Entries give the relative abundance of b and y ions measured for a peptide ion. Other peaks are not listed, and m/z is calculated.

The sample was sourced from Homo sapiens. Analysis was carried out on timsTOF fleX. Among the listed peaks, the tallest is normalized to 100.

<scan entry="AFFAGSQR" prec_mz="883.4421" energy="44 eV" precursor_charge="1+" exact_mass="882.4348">
<mz_values>303.178 366.181 518.268 665.337 709.330</mz_values>
<intensity_values>95.1 100.0 73.2 63.4 61.0</intensity_values>
<ann>"y2" "b3" "y5" "y6" "b7"</ann>
</scan>

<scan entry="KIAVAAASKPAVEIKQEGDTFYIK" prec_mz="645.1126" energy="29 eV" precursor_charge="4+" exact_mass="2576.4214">
<mz_values>260.197 412.292 420.769 486.737 550.767 554.366 614.814 618.869 625.403 671.356 671.376 675.411 712.435 786.403 840.530 843.425 869.457 933.504 972.467 1004.557 1048.057 1083.576 1100.526</mz_values>
<intensity_values>61.1 50.4 98.3 65.3 90.9 40.5 49.6 65.3 57.9 46.3 33.9 37.2 25.6 38.8 52.1 63.6 100.0 46.3 38.0 19.8 57.9 19.0 44.6</intensity_values>
<ann>"y2" "b4" "b9^2" "y8^2" "y9^2" "b6" "y10^2" "b13^2" "b7" "y11^2" "y5" "b14^2" "b8" "y6" "b9" "y7" "y15^2" "y16^2" "y8" "b20^2" "y19^2" "y20^2" "y9"</ann>
</scan>

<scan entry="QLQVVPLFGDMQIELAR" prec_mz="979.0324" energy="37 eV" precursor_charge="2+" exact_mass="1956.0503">
<mz_values>242.150 359.240 370.208 469.277 488.283 568.345 601.367 778.482 925.551 975.493 1032.514 1097.599 1179.583 1356.698 1389.719 1488.788</mz_values>
<intensity_values>83.5 100.0 56.9 25.7 55.0 60.5 45.9 58.7 46.8 55.0 36.7 26.6 53.2 42.2 60.5 8.3</intensity_values>
<ann>"b2" "y3" "b3" "b4" "y4" "b5" "y5" "b7" "b8" "y8" "y9" "b10" "y10" "b12" "y12" "y13"</ann>
</scan>

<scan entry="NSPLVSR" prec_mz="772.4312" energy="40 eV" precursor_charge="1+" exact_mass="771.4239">
<mz_values>299.135 361.219 511.287 571.356 658.388</mz_values>
<intensity_values>76.6 44.8 8.4 100.0 50.5</intensity_values>
<ann>"b3" "y3" "b5" "y5" "y6"</ann>
</scan>

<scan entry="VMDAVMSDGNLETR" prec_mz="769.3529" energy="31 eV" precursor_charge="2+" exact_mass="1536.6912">
<mz_values>231.116 346.143 405.209 417.180 516.249 518.293 647.289 689.358 734.321 804.385 849.348 891.417 1022.457 1121.526 1133.497 1192.563</mz_values>
<intensity_values>55.7 100.0 28.2 41.2 55.0 47.3 54.2 27.5 29.0 36.6 48.9 85.5 32.1 16.0 62.6 33.6</intensity_values>
<ann>"b2" "b3" "y3" "b4" "b5" "y4" "b6" "y6" "b7" "y7" "b8" "y8" "y9" "y10" "b11" "y11"</ann>
</scan>

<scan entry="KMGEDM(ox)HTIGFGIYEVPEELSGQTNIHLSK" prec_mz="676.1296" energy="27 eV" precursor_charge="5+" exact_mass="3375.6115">
<mz_values>234.145 484.288 717.331 776.902 798.863 845.328 863.384</mz_values>
<intensity_values>33.1 69.5 100.0 81.3 42.4 38.1 64.4</intensity_values>
<ann>"y2" "y4" "b13^2" "y14^2" "b14^2" "b7" "b15^2"</ann>
</scan>

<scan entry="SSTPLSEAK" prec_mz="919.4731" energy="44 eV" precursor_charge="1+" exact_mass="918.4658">
<mz_values>434.225 573.288 644.361 702.330 745.409 773.368</mz_values>
<intensity_values>100.0 67.1 84.9 78.1 98.6 84.9</intensity_values>
<ann>"y4" "b6" "y6" "b7" "y7" "b8"</ann>
</scan>

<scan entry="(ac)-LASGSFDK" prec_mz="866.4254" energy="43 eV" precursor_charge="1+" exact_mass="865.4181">
<mz_values>156.102 262.140 314.171 409.208 458.225 496.240 605.293</mz_values>
<intensity_values>5.1 55.7 42.0 55.1 39.2 100.0 70.5</intensity_values>
<ann>"b1" "y2" "b3" "y3" "b5" "y4" "b6"</ann>
</scan>

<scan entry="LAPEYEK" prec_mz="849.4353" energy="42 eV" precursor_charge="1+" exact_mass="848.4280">
<mz_values>411.224 439.219 574.287 665.314 703.330 736.351</mz_values>
<intensity_values>72.6 62.1 59.7 100.0 46.0 54.8</intensity_values>
<ann>"b4" "y3" "b5" "y5" "b6" "y6"</ann>
</scan>

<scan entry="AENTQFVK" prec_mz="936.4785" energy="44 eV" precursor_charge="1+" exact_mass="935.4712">
<mz_values>393.250 521.308 544.236 691.305 736.399 790.373 865.441</mz_values>
<intensity_values>87.8 100.0 87.8 61.0 70.8 68.3 68.3</intensity_values>
<ann>"y3" "y4" "b5" "b6" "y6" "b7" "y7"</ann>
</scan>

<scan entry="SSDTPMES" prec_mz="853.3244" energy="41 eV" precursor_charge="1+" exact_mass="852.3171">
<mz_values>366.133 391.146 463.186 488.199 564.233 619.239 679.260 748.282</mz_values>
<intensity_values>21.5 17.2 100.0 20.4 28.1 38.3 13.1 29.6</intensity_values>
<ann>"y3" "b4" "y4" "b5" "y5" "b6" "y6" "b7"</ann>
</scan>

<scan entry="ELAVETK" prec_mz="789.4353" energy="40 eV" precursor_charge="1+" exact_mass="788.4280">
<mz_values>314.171 377.203 413.239 476.271 542.282 547.309 643.330 660.393</mz_values>
<intensity_values>99.1 75.0 100.0 20.4 62.9 61.1 53.7 80.6</intensity_values>
<ann>"b3" "y3" "b4" "y4" "b5" "y5" "b6" "y6"</ann>
</scan>

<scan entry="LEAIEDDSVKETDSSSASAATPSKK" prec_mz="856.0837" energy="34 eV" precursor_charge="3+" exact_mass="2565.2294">
<mz_values>427.255 631.377 702.414 789.446 947.516 1005.977 1070.498 1121.580 1162.559</mz_values>
<intensity_values>13.0 96.1 33.8 53.2 37.7 89.6 100.0 77.9 76.6</intensity_values>
<ann>"b4" "y6" "y7" "y8" "y10" "y20^2" "y21^2" "y12" "y23^2"</ann>
</scan>